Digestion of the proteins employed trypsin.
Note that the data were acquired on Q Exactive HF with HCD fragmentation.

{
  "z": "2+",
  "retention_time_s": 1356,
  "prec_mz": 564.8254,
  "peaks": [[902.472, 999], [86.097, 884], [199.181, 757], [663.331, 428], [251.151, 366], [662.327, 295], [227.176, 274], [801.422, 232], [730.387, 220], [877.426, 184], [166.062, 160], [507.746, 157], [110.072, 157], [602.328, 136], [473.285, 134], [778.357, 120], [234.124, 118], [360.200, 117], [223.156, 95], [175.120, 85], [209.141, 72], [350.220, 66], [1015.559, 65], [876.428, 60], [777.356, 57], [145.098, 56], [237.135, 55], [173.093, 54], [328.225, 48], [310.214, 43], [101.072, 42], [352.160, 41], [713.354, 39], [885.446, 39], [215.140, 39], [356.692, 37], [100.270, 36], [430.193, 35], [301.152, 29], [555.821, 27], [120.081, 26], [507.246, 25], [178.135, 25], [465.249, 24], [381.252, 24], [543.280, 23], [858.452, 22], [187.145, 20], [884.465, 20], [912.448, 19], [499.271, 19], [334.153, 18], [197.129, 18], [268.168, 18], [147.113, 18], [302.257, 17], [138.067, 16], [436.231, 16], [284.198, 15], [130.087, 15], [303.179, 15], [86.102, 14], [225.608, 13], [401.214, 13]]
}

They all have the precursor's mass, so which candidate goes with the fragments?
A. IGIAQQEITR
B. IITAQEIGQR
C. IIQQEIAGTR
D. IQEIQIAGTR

The answer is B.

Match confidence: 99%
Peak identities: y(1) at 175.120 | y(2) at 303.179 | y(3) at 360.200 | y(4) at 473.285 | y(5) at 602.328 | y(6) at 730.387 | y(7) at 801.422 | y(7)²⁺ at 401.214 | y(8) at 902.472 | y(9) at 1015.559 | b(2) at 227.176 | b(3) at 328.225 | y(6)-NH3 at 713.354 | y(6)-H2O²⁺ at 356.692 | y(8)-H2O at 884.465 | y(8)-NH3 at 885.446 | b(3)-H2O at 310.214 | b(4)-H2O at 381.252 | a(2) at 199.181 | precursor-H2O²⁺ at 555.821 | internal TA-CO at 145.098 | internal TA at 173.093 | internal IT-CO at 187.145 | internal IT-H2O at 197.129 | internal IT at 215.140 | internal TAQ at 301.152 | internal TAQE at 430.193 | Imm-L/I at 86.097 | Imm-Q at 101.072
Further peaks fit a co-eluting peptide: LHVDPENFR (2+), giving b(2) at 251.151 | b(3) at 350.220 | y(3) at 436.231 | b(4) at 465.249 | y(5) at 662.327 | y(6) at 777.356 | y(7) at 876.428